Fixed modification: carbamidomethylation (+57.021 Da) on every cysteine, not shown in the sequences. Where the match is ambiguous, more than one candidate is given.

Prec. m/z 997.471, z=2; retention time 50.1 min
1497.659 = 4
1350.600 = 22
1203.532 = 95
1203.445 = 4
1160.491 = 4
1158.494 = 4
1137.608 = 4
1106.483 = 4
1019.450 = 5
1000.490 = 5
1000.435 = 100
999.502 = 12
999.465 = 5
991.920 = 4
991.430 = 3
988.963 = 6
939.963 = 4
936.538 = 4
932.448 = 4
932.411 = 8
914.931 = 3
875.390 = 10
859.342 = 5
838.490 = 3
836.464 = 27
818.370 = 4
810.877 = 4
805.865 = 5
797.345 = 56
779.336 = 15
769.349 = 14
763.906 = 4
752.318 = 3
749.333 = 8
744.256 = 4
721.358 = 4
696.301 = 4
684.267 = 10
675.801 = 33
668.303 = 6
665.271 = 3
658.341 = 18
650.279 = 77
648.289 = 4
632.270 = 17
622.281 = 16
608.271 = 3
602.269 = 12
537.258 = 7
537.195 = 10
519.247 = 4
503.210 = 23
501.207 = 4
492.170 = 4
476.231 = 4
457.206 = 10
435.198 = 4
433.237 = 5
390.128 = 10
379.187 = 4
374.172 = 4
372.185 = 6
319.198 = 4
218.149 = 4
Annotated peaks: nothing assigned
ID: unknown
Measured neutral mass: 1992.927 Da

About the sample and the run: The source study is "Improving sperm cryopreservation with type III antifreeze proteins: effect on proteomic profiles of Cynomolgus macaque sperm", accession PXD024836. Sample details: organism: Macaca fascicularis; material: sperm. Proteins were digested with trypsin. Measurements were performed with timsTOF Pro as the instrument.